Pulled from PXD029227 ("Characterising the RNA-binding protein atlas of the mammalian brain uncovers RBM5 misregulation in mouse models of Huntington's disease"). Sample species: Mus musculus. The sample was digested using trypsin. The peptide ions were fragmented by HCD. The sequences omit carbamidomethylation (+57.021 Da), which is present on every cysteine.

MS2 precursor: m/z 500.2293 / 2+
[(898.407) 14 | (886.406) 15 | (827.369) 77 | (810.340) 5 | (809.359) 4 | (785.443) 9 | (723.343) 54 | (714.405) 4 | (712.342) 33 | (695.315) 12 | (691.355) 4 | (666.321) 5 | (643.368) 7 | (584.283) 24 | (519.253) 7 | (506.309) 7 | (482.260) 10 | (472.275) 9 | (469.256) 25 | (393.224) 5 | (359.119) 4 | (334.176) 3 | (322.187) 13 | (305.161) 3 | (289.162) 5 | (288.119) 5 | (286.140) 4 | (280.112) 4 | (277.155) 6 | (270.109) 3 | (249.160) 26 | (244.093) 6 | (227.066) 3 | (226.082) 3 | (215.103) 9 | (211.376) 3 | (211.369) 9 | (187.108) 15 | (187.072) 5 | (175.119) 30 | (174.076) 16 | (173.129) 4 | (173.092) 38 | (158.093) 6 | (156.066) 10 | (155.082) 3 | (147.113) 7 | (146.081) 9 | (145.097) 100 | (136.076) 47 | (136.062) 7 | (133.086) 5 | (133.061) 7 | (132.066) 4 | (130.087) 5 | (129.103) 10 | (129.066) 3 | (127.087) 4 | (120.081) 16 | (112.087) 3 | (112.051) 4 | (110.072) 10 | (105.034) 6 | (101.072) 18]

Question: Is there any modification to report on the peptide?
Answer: None.

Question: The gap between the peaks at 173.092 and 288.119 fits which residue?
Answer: Observed difference: 115.027. Matching residue: aspartate (D). Residue mass: 115.027.

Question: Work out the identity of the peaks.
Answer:
145.097 a2
827.369 y6
173.092 b2
712.342 y5
175.119 y1
469.256 y3
584.283 y4
101.072 imm Q
120.081 imm F
898.407 y7
322.187 y2
695.315 y5-NH3
158.093 y1-NH3
244.093 DQ internal
288.119 b3
810.340 y6-NH3
187.072 AD internal
809.359 y6-H2O
359.119 DQD internal
155.082 b2-H2O
270.109 b3-H2O
305.161 y2-NH3
112.087 imm R-NH3

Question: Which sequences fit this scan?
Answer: TADQDFFR (very high)

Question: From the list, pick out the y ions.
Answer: y1, y2, y3, y4, y5, y6 and y7.